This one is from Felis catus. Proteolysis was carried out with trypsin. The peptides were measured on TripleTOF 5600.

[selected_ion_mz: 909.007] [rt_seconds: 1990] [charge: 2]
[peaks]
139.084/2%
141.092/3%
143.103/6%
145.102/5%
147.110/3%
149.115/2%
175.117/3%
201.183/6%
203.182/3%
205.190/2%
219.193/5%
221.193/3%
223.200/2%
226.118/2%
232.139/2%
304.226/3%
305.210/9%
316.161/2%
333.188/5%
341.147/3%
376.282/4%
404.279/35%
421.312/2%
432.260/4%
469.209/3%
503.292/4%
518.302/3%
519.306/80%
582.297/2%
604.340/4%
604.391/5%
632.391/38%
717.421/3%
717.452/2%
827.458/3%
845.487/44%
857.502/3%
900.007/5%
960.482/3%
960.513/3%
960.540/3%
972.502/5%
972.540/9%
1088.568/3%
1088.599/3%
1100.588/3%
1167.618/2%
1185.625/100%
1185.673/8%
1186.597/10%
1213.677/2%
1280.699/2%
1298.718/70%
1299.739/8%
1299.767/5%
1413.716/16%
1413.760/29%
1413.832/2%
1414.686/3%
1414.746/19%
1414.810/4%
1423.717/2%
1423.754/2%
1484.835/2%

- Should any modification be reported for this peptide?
  Yes - an iTRAQ 8-plex tag on the N-terminus.

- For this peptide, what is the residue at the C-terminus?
  Arginine, R.

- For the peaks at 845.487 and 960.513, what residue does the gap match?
  Difference 115.026, in line with aspartate (D) (residue mass 115.027).

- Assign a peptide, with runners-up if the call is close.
  [iTRAQ8plex]-VDLPQDQLTAVTGR (confidence 99%)

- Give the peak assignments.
  175.117: y1+; 226.118: int(PQ); 232.139: y2+; 305.210: cleaved tag; 316.161: y3-NH3+; 333.188: y3+; 341.147: int(PQD); 376.282: a1+; 404.279: b1+; 432.260: y4+; 503.292: y5+; 519.306: b2+; 604.340: y6+; 604.391: a3+; 632.391: b3+; 717.421: y7+; 827.458: y8-H2O+; 845.487: y8+; 857.502: b5+; 900.007: precursor-H2O++; 960.513: y9+; 972.540: b6+; 1088.568: y10+; 1100.588: b7+; 1167.618: y11-H2O+; 1185.625: y11+; 1185.673: a8+; 1213.677: b8+; 1280.699: y12-H2O+; 1298.718: y12+; 1413.716: y13+; 1484.835: b11+

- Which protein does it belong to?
  Malate dehydrogenase, mitochondrial (MDH2, K0J107), residues 216 to 229.

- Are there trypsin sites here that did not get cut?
  No site was missed.